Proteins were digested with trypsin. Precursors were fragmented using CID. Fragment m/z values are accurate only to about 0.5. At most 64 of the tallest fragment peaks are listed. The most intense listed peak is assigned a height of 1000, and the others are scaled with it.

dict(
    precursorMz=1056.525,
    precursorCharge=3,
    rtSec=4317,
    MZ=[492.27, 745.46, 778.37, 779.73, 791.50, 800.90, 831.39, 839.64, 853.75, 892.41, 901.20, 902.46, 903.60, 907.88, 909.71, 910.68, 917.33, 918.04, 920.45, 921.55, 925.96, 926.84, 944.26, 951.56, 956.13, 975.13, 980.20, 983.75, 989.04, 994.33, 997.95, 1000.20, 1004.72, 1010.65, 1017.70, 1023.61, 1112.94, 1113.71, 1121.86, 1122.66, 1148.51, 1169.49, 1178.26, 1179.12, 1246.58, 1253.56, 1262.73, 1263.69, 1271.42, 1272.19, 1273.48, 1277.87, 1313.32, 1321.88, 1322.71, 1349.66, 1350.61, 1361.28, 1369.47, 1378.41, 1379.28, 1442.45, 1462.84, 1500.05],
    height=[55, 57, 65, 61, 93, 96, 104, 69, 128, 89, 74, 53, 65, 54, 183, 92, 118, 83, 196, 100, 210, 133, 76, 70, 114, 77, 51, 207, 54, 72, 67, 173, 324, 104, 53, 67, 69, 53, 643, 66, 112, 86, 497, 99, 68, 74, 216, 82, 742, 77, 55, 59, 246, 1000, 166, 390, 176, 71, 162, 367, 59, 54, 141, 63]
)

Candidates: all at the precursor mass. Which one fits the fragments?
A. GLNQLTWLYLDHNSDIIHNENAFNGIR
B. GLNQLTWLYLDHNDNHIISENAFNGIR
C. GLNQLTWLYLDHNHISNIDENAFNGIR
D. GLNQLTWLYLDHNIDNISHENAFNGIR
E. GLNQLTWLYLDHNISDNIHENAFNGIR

Option C: GLNQLTWLYLDHNHISNIDENAFNGIR.

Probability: 99%
Peak annotations:
791.50: y7
800.90: y14++
831.39: b21+++
853.75: b14++
901.20: b15-H2O++
902.46: y8-H2O
920.45: y8
921.55: y8 isotope
925.96: y16++
983.75: y17++
1000.20: y25+++
1010.65: b17++
1121.86: y19++
1148.51: y10
1178.26: y20++
1262.73: y11
1263.69: y11 isotope
1271.42: y21++
1321.88: y22++
1349.66: y12
1350.61: y12 isotope
1369.47: y23-H2O++
1378.41: y23++
1442.45: y24++
1462.84: y13